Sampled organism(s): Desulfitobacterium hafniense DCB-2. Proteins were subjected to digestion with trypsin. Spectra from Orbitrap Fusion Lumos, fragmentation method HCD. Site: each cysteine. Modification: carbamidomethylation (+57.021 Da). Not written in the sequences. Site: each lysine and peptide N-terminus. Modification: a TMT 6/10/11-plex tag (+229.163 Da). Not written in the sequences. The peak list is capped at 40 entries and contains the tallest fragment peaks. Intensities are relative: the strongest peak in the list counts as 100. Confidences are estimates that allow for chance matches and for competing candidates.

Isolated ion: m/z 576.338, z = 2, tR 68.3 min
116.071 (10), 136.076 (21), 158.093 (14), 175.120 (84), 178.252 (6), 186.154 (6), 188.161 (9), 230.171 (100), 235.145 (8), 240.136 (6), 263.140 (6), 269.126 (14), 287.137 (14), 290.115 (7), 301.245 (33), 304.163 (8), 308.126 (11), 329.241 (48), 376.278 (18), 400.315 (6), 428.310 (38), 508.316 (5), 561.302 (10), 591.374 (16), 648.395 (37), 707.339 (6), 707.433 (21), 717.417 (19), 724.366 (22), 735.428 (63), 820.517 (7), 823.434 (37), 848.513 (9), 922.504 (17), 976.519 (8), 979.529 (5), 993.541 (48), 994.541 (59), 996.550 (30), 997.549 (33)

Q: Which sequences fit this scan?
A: {"VVYGSIER": 0.99}

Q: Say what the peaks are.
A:
136.076: Imm-Y
158.093: y1-NH3
175.120: y1
230.171: cleaved tag
235.145: internal VY-CO
263.140: internal VY
287.137: y2-NH3
290.115: internal YGS-H2O
301.245: a1
304.163: y2
308.126: internal YGS
329.241: b1
400.315: a2
428.310: b2
561.302: y5
591.374: b3
648.395: b4
707.339: y6-NH3
707.433: a5
717.417: b5-H2O
724.366: y6
735.428: b5
820.517: a6
823.434: y7
848.513: b6

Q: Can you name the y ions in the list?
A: y1, y2, y5, y6 and y7.

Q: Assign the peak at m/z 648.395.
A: The peak at m/z 648.395 belongs to b4, i.e. the first 4 residues (VVYG), charge 1+.